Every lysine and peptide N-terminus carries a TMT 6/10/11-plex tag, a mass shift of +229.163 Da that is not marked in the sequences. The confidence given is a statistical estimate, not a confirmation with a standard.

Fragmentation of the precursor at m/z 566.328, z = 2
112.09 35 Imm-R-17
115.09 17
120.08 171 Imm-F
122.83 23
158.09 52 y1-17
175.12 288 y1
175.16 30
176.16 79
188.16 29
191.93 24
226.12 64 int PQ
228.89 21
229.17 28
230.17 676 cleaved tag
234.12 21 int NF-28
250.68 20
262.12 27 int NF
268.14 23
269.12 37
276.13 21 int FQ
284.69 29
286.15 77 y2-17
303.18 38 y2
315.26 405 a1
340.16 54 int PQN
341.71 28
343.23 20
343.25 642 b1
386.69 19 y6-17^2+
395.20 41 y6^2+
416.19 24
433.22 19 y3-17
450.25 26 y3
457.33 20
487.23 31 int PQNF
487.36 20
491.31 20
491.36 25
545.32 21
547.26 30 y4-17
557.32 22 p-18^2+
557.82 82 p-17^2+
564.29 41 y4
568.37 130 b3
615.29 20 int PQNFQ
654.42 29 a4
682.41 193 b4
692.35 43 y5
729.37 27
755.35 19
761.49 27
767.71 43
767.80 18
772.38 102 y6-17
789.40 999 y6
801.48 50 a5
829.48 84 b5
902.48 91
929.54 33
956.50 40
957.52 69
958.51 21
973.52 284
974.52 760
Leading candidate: LPQNFQR
Estimated confidence: 0.99
Next best: n/a
Mods: only the fixed ones; Share of listed intensity explained: 70%; Bonds covered: 6 of 6; From protein: Acetyl-coenzyme A carboxylase carboxyl transferase subunit beta (accD, A0AAP8IZV6); Taxon: Lacticaseibacillus rhamnosus

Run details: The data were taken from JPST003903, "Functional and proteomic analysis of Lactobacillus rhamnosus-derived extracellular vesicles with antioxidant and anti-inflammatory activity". Material from Lacticaseibacillus rhamnosus was analysed. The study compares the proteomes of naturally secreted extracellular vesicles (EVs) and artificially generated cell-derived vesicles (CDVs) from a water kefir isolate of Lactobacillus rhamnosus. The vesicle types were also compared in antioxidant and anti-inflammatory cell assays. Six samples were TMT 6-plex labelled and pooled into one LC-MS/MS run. Sample conditions: strain: BS-Pro-8 (KCTC 15876BP); material: bacterial vesicles (extracellular vesicles and cell-derived vesicles, pooled); method: TMT 6-plex, nano-LC C18, Orbitrap Exploris 480; tmt channels: extracellular vesicles and cell-derived vesicles. Digest: trypsin. Ions fragmented via HCD.